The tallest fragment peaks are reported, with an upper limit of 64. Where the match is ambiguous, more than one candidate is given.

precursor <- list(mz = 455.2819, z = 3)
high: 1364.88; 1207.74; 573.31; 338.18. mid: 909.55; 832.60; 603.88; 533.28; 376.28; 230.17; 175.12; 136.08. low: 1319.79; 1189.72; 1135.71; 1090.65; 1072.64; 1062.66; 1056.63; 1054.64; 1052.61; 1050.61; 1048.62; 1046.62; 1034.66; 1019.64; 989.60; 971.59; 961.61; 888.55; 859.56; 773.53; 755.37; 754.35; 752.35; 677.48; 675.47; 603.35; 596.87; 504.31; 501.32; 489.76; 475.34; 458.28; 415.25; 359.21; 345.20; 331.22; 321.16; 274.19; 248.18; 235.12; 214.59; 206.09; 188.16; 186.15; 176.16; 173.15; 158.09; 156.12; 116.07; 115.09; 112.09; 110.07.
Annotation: 112.09 = immonium R-NH3 | 158.09 = y1-NH3 | 175.12 = y1 | 230.17 = tag ion | 274.19 = y2 | 345.20 = b1 | 501.32 = y7-H2O 2+ | 773.53 = a3 | 888.55 = b4 | 961.61 = a5 | 971.59 = b5-H2O | 989.60 = b5 | 1019.64 = y7 | 1062.66 = a6 | 1072.64 = b6-H2O | 1090.65 = b6 | 1189.72 = b7
Proposed peptide: [TMT6plex]-DK[TMT6plex]VSTTVR
Certainty: 0.90
Close rivals: none in contention
Modified residues: a TMT 6/10/11-plex tag on the N-terminus and a TMT 6/10/11-plex tag on K2
Calculated mass: 1362.8237 Da
Precursor error: +0.2 ppm
Backbone bonds with an ion: 5 of 7
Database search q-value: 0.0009
Source protein: DnaJ homolog subfamily C member 13 (DNAJC13, O75165)
Position in protein: 1936-1943
Measured neutral mass: 1362.824 Da

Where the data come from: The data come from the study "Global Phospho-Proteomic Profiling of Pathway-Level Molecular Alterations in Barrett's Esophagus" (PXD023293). Sample species: Homo sapiens. The sample: material: esophageal biopsy; multiplexed: Barrett's esophagus, paired adjacent normal and non-Barrett's control biopsies. The enzyme used for digestion was trypsin. Tandem mass spectra were obtained on Q Exactive HF-X. Fragment m/z values are singly charged equivalents where a charge could be assigned, and as recorded otherwise.